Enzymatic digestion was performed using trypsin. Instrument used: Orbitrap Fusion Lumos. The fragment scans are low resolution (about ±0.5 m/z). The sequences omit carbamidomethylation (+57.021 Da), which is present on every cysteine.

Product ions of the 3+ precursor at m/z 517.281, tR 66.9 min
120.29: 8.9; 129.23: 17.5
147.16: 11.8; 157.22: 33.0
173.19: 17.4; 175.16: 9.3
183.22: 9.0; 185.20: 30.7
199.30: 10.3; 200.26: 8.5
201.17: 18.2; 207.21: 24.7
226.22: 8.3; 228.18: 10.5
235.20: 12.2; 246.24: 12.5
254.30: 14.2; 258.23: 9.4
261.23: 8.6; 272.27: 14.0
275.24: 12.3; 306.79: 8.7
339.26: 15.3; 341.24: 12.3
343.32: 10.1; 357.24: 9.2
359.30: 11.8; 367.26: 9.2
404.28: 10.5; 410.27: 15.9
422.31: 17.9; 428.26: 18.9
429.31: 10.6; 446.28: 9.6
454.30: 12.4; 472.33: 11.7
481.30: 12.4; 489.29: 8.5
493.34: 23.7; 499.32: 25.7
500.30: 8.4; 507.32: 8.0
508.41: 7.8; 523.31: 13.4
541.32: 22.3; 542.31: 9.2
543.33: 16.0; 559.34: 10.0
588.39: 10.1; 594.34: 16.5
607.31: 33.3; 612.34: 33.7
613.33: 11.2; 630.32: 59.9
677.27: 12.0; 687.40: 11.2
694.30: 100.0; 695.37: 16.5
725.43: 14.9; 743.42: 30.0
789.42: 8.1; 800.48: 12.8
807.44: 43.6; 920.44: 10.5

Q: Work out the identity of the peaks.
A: 147.16 y1; 275.24 y2; 422.31 y3; 493.34 y4; 607.31 y5; 694.30 y6; 807.44 y7; 920.44 y8; 185.20 b2; 272.27 b3; 559.34 b6; 630.32 b7; 743.42 b8; 258.23 y2-NH3; 367.26 b4-H2O; 454.30 b5-H2O; 541.32 b6-H2O; 612.34 b7-H2O; 157.22 a2; 404.28 y7^2 or y3-H2O; 472.33 b5 or b10^2; 542.31 b6-H2O iso1; 613.33 b7-H2O iso1; 695.37 y6 iso1

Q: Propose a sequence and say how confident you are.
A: LASLSSALLSNAM(+15.99)QK
Estimated probability: 0.99
Other possibilities: none found